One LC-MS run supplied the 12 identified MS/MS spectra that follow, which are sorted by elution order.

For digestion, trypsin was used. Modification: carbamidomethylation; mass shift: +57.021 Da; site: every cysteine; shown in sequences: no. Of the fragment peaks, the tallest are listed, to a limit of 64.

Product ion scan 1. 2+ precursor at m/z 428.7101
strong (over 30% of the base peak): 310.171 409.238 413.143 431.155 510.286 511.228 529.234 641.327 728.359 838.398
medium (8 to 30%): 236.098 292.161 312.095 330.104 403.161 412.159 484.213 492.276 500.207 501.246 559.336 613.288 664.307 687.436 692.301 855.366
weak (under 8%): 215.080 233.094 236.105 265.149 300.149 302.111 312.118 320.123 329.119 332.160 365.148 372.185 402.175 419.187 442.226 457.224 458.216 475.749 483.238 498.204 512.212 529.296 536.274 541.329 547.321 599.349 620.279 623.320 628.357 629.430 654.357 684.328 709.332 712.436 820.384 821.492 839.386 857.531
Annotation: 310.171 (y2 +YK), 409.238 (y3 +V), 510.286 (y4 +T), 641.327 (y5 +M), 728.359 (y6 +S), 292.161 (y2-H2O), 492.276 (y4-H2O), 623.320 (y5-H2O), 329.119 (b3-H2O), 330.104 (b3-NH3), 431.155 (b4-NH3), 529.234 (b5-H2O), 692.301 (b6-H2O), 215.080 (int MT-H2O), 233.094 (int MT), 302.111 (int SMT-H2O), 320.123 (int SMT), 332.160 (int MTV)
Best candidate: QSMTVYK
Match confidence: confident
Alternatives: none in contention
Mods: none
Elemental formula: C37H61N9O12S
Stretches of unproven order: Y6-K7

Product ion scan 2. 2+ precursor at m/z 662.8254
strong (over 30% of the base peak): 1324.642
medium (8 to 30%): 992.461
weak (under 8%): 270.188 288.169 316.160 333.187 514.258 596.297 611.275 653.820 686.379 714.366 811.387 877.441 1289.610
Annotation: 333.187 (y2 +WK), 611.275 (y4 +YD), 811.387 (y6 +TV), 270.188 (b2 +LR), 514.258 (b4 +ED), 714.366 (b6 +TV), 877.441 (b7 +Y), 992.461 (b8 +D), 316.160 (y2-NH3), 686.379 (a6), 653.820 (parent-H2O++), 1324.642 (parent)
Best candidate: LREDTVYDWK
Match confidence: confident
Alternatives: none in contention
Mods: none
Elemental formula: C60H89N15O19
Stretches of unproven order: L1-R2, E3-D4, T5-V6, W9-K10

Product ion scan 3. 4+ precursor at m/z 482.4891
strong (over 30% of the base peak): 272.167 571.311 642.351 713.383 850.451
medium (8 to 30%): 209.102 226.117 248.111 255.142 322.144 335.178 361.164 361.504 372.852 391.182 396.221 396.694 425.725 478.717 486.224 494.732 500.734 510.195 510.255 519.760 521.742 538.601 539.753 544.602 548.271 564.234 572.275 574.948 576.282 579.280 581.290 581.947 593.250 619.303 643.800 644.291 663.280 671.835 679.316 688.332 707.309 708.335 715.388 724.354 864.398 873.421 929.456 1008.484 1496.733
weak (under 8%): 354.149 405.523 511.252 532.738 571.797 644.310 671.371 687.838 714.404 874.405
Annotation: 272.167 (y2 +PR), 571.311 (y5 +GIE), 642.351 (y6 +A), 713.383 (y7 +A), 850.451 (y8 +H), 425.725 (y8++), 619.303 (y16+++), 405.523 (b10+++), 255.142 (y2-NH3), 510.255 (y9-NH3++), 687.838 (y12-H2O++), 688.332 (y12-NH3++), 873.421 (b8-H2O), 874.405 (b8-NH3), 209.102 (int HA), 226.117 (int PQ)
Best candidate: APQHTQDLWHAAGIEPR
Match confidence: probable
Alternatives: none in contention
Mods: none
Elemental formula: C85H127N27O25
Stretches of unproven order: P2-W9, G13-E15, P16-R17

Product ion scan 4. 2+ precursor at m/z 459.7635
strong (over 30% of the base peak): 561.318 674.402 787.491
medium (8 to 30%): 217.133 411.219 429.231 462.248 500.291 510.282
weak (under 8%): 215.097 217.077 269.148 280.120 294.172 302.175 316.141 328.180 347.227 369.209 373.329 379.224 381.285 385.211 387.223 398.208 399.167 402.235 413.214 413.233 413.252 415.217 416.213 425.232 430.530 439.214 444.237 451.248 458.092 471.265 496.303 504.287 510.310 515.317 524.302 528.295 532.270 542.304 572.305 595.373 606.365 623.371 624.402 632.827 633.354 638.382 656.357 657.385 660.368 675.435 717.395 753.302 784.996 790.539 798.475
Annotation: 347.227 (y3 +TVK), 462.248 (y4 +D), 561.318 (y5 +V), 674.402 (y6 +L), 787.491 (y7 +L), 572.305 (b5), 444.237 (y4-H2O), 657.385 (y6-NH3), 217.133 (a2), 451.248 (parent-NH3++), 415.217 (int VDTV), 429.231 (int LVDT)
Best candidate: MLLVDTVK
Match confidence: confident
Alternatives: none in contention
Mods: none
Elemental formula: C41H75N9O12S
Stretches of unproven order: T6-K8

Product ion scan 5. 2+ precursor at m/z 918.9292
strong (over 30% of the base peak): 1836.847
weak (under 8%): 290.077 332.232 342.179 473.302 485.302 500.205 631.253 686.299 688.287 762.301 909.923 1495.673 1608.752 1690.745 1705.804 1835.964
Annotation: 473.302 (y5), 1495.673 (y13), 1608.752 (y14 +L), 1705.804 (y15 +P), 342.179 (b3 +MPL), 631.253 (b5 +CE), 762.301 (b6 +M), 1690.745 (b15), 909.923 (parent-H2O++), 1836.847 (parent)
Best candidate: MPLCEMEEDTKAALAK
Match confidence: probable
Alternatives: none in contention
Mods: only the fixed ones
Elemental formula: C76H129N19O27S3
Stretches of unproven order: C4-E5, E7-K11, A12-A15

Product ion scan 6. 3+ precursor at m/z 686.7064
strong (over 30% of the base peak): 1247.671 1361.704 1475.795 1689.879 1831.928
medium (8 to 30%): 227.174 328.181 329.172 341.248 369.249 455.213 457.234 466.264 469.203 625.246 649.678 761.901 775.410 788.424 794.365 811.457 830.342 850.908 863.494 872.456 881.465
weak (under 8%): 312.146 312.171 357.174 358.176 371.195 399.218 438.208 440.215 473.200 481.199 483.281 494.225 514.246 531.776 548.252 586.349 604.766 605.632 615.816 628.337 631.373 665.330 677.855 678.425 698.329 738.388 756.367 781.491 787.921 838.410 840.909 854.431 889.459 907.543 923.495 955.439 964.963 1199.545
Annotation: 678.425 (y5), 907.543 (y7 +QT), 1247.671 (y11), 1475.795 (y13 +ID), 738.388 (y13++), 787.921 (y14++ +V), 1689.879 (y15 +D), 1831.928 (y17 +AA), 227.174 (b2 +LL), 369.249 (b4 +AA), 811.457 (b8), 531.776 (y9-NH3++), 615.816 (y11-NH3++), 872.456 (y16-NH3++), 466.264 (b5-H2O), 357.174 (int AADV), 371.195 (int LAAD), 469.203 (int PADGQ)
Best candidate: LLAADVIDPADGQTVLYKR
Match confidence: probable
Alternatives: none in contention
Mods: none
Elemental formula: C92H152N24O29
Stretches of unproven order: I7-D8, P9-G12, Q13-T14, V15-R19

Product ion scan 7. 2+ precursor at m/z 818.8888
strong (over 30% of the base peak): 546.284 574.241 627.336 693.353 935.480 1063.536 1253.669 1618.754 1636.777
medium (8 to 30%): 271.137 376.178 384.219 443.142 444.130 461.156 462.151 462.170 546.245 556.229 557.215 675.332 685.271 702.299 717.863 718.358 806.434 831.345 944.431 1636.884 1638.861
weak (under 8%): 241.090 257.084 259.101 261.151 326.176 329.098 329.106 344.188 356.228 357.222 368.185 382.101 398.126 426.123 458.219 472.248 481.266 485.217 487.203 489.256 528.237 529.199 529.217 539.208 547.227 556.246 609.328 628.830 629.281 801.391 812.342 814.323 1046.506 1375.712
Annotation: 261.151 (y2 +NK), 376.178 (y3 +D), 489.256 (y4 +L), 546.284 (y5 +G), 693.353 (y6 +F), 806.434 (y7 +I), 935.480 (y8 +E), 1063.536 (y9 +Q), 717.863 (y13++), 461.156 (b5), 574.241 (b6 +I), 702.299 (b7 +Q), 831.345 (b8 +E), 944.431 (b9 +I), 472.248 (y4-NH3), 675.332 (y6-H2O), 1046.506 (y9-NH3), 329.106 (b4-H2O), 443.142 (b5-H2O), 444.130 (b5-NH3), 556.229 (b6-H2O), 557.215 (b6-NH3), 685.271 (b7-NH3), 814.323 (b8-NH3), 546.245 (a6), 1636.777 (parent), 241.090 (int SGN-H2O), 259.101 (int SGN), 718.358 (y13++ M+1)
Best candidate: SDSGNIQEIFGLDNK
Match confidence: confident
Alternatives: none in contention
Mods: none
Elemental formula: C69H109N19O27
Stretches of unproven order: S1-D2, S3-N5, N14-K15

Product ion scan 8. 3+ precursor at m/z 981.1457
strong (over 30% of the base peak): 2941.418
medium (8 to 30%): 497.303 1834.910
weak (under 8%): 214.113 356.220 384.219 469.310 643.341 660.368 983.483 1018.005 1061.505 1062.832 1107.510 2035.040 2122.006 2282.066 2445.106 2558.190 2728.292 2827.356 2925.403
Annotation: 1834.910 (y16), 1018.005 (y18++ +AE), 2122.006 (y19 +S), 1061.505 (y19++), 2282.066 (y20 +C), 2445.106 (y21 +Y), 2558.190 (y22 +L), 2728.292 (y24 +GL), 2827.356 (y25 +V), 384.219 (b4), 497.303 (b5 +L), 660.368 (b6 +Y), 1107.510 (b10), 643.341 (b6-NH3), 469.310 (a5), 2941.418 (parent)
Best candidate: NVGLLYCSAEPNSQYQVDTVKDALEK
Match confidence: probable
Alternatives: none in contention
Mods: only the fixed ones
Elemental formula: C127H201N33O45S
Stretches of unproven order: G3-L4, A9-E10, P11-K26

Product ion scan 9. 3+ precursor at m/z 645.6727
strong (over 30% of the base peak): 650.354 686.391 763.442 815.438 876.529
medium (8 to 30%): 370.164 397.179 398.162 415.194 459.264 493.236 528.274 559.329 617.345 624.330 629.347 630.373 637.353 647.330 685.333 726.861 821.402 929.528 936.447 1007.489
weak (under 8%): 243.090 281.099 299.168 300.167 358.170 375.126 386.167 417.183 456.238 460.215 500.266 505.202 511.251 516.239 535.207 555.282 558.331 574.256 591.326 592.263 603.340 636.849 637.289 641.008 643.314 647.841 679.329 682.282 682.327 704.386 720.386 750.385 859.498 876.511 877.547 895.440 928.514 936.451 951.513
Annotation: 459.264 (y4), 558.331 (y5 +V), 686.391 (y7 +GA), 815.438 (y8 +E), 928.514 (y9 +I), 300.167 (b2 +WL), 750.385 (b6), 936.451 (b8 +DA), 1007.489 (b9 +A), 603.340 (b5-H2O)
Best candidate: WLIAHEDAAIEGAVNGLR
Match confidence: probable
Alternatives: none in contention
Mods: none
Elemental formula: C86H135N25O26
Stretches of unproven order: W1-L2, I3-E6, D7-A8, G12-A13, N15-R18

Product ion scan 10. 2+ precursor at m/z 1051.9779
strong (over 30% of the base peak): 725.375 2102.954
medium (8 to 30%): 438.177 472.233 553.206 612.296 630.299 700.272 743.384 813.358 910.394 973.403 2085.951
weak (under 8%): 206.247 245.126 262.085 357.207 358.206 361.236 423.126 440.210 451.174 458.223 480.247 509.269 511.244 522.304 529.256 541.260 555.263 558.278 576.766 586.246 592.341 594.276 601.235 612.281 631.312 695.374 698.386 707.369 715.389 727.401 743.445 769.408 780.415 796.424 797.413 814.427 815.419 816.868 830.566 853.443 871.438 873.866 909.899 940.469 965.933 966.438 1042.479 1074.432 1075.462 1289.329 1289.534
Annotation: 438.177 (y3 +CMK), 553.206 (y4 +D), 700.272 (y5 +F), 813.358 (y6 +L), 973.403 (y7 +C), 1074.432 (y8 +T), 1289.534 (y11 +GSA), 873.866 (y16++), 965.933 (y18++ +LA), 357.207 (b4), 472.233 (b5 +D), 529.256 (b6 +G), 630.299 (b7 +T), 743.384 (b8 +I), 814.427 (b9 +A), 871.438 (b10 +G), 511.244 (b6-H2O), 612.296 (b7-H2O), 725.375 (b8-H2O), 796.424 (b9-H2O), 853.443 (b10-H2O), 940.469 (b11-H2O), 715.389 (a8), 262.085 (int TC), 423.126 (int FDC)
Best candidate: ATLADGTIAGSATCLFDCMK
Match confidence: confident
Alternatives: none in contention
Mods: only the fixed ones
Elemental formula: C87H143N23O31S3
Stretches of unproven order: A1-T2, L3-A4, S11-A12, C18-K20

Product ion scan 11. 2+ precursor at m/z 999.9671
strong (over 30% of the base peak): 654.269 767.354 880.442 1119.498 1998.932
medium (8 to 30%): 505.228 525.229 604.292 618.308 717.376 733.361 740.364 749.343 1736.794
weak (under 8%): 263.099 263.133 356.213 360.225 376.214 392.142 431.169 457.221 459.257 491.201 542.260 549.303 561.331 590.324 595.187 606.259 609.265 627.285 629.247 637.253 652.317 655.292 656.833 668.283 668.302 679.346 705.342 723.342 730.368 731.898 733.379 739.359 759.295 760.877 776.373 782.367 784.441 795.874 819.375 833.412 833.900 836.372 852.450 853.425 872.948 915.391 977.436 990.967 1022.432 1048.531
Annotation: 606.259 (y5), 705.342 (y6 +V), 836.372 (y7 +M), 1022.432 (y9 +AD), 1119.498 (y10 +P), 1736.794 (y15), 263.133 (b2 +YV), 525.229 (b4 +FD), 654.269 (b5 +E), 767.354 (b6 +I), 880.442 (b7 +I), 1048.531 (b9 +PA), 749.343 (b6-H2O), 739.359 (a6), 990.967 (parent-H2O++), 1998.932 (parent), 263.099 (int FD), 356.213 (int EII), 392.142 (int FDE), 505.228 (int FDEI)
Best candidate: YVFDEIIPADMVDENTK
Match confidence: confident
Alternatives: none in contention
Mods: none
Elemental formula: C89H135N19O31S
Stretches of unproven order: Y1-V2, F3-D4, D13-K17

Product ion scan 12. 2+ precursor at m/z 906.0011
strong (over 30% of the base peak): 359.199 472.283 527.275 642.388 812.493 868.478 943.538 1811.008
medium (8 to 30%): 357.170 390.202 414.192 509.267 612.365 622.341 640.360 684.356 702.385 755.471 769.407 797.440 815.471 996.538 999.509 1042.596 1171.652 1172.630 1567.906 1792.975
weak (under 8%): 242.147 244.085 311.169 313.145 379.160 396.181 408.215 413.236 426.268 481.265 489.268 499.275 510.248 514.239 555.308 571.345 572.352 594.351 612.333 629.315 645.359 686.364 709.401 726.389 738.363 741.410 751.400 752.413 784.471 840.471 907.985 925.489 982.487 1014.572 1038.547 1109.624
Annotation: 359.199 (y3 +P[+15.9949]AR), 472.283 (y4 +L), 571.345 (y5 +V), 642.388 (y6 +A), 755.471 (y7 +L), 812.493 (y8 +G), 943.538 (y9 +M), 1042.596 (y10 +V), 1171.652 (y11 +E), 1567.906 (y15), 784.471 (y15++), 357.170 (b3 +ENI), 414.192 (b4 +G), 527.275 (b5 +L), 640.360 (b6 +I), 769.407 (b7 +E), 868.478 (b8 +V), 999.509 (b9 +M), 396.181 (b4-H2O), 509.267 (b5-H2O), 510.248 (b5-NH3), 622.341 (b6-H2O), 751.400 (b7-H2O), 982.487 (b9-NH3), 612.365 (a6), 741.410 (a7), 840.471 (a8), 242.147 (int GLA), 413.236 (int GLIE)
Best candidate: ENIGLIEVMGLAVLP[+15.9949]AR
Match confidence: confident
Alternatives: none in contention
Mods: oxidation on P15
Elemental formula: C80H139N21O24S
Stretches of unproven order: E1-N2, P15-R17